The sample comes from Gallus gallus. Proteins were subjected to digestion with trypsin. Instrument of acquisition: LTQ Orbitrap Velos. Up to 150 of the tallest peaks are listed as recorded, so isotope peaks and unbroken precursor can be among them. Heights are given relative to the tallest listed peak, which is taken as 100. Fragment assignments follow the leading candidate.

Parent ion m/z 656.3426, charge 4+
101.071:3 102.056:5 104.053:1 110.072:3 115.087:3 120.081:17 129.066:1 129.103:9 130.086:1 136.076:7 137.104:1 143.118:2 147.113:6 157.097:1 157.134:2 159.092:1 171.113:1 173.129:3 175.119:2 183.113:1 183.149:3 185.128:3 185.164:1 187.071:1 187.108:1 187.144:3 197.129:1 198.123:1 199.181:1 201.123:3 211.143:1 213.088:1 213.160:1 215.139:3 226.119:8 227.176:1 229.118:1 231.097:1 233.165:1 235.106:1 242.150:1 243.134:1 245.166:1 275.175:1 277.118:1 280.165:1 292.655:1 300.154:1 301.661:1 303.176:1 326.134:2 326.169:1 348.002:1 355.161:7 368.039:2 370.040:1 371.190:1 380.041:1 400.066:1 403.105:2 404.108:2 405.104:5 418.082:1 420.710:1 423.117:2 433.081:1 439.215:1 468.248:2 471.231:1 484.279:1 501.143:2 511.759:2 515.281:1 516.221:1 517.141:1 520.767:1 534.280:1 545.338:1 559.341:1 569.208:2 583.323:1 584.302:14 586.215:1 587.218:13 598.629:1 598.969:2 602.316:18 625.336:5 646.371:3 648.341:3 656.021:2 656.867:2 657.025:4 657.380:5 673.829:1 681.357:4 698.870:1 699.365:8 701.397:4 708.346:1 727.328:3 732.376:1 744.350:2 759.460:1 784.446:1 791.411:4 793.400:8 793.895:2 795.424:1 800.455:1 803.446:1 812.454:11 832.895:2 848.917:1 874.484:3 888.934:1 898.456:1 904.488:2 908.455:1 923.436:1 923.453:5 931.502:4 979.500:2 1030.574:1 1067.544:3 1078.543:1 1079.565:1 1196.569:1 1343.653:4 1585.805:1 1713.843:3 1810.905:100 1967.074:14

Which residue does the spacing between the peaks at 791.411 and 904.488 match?
Taking the difference yields 113.077, in agreement with leucine or isoleucine (L/I), residue mass 113.084.

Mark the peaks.
147.11 [y1], 545.34 [y4], 791.41 [y6], 904.49 [y7], 1067.54 [y8], 534.28 [y8++], 1343.65 [y10], 1585.81 [y12], 793.40 [y12++], 1713.84 [y13], 1810.91 [y14], 515.28 [b5], 602.32 [b6], 301.66 [b6++], 699.37 [b7], 812.45 [b8], 129.10 [y1-H2O], 130.09 [y1-NH3], 848.92 [y13-NH3++], 584.30 [b6-H2O], 292.66 [b6-H2O++], 681.36 [b7-H2O], 795.42 [b8-NH3], 157.10 [internal GV], 183.15 [internal PI-CO], 187.07 [internal EG], 187.11 [internal VS], 198.12 [internal PQ-CO], 211.14 [internal PI], 213.09 [internal TE-H2O], 215.14 [internal EI-CO], 226.12 [internal PQ], 231.10 [internal TE], 243.13 [internal EI], 277.12 [internal FE], 355.16 [internal PQE], 371.19 [internal QEI], 468.25 [internal IPQE], 101.07 [immonium Q], 102.06 [immonium E], 104.05 [immonium M], 120.08 [immonium F], 136.08 [immonium Y], 793.90 [y12++ M+1]

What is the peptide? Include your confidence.
KTEGVSPIPQEIFEYLMDRLEK, probability 99%

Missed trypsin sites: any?
After K1 and R19; 2 in total.

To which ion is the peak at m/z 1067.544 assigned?
The peak at m/z 1067.544 is y8: the last 8 residues (YLMDRLEK), charge 1+.

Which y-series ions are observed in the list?
y1, y4, y6, y7, y8, y10, y12, y13 and y14.

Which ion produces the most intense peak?
The ion y14 accounts for m/z 1810.905: the last 14 residues (PQEIFEYLMDRLEK), charge 1+.